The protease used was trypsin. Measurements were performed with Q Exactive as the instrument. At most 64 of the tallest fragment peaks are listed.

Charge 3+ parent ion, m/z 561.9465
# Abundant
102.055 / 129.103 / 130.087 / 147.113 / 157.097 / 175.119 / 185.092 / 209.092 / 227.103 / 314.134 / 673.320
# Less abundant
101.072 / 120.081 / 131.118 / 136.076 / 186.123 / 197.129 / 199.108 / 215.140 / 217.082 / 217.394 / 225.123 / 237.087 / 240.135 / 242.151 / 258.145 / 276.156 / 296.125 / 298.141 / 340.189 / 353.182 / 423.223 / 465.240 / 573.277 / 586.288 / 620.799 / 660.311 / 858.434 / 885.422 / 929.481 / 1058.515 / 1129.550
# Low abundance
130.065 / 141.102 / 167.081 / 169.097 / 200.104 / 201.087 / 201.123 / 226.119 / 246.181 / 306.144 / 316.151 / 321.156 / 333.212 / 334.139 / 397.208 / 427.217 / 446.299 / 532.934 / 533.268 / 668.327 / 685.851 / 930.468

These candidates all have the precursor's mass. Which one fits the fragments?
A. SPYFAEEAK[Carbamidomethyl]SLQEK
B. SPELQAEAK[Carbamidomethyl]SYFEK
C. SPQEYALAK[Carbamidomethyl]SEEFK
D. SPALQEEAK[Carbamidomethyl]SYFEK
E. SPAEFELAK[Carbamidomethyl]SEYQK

B, SPELQAEAK[Carbamidomethyl]SYFEK. b and y ions that find a matching peak: 3 for A, 14 for B, 3 for C, 10 for D and 2 for E.

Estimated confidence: 90%
Peaks accounted for:
157.097 a2
209.092 int(PE-H2O)
129.103 y1-H2O
185.092 b2
147.113 y1
102.055 imm(E)
227.103 int(PE)
130.087 y1-NH3
673.320 y5
314.134 b3
120.081 imm(F)
199.108 int(PE-CO)
101.072 imm(Q)
1129.550 y9
929.481 y7
136.076 imm(Y)
242.151 int(LQ)
620.799 y10-NH3 2+
258.145 y2-H2O
276.156 y2
423.223 y3
296.125 b3-H2O
1058.515 y8
465.240 y7 2+
858.434 y6
586.288 y4
340.189 int(PEL)
167.081 b2-H2O
201.087 int(AE)
533.268 y13 3+ isotope
685.851 y11 2+
668.327 int(PELQAE)
532.934 y13 3+
200.104 int(QA)
427.217 b4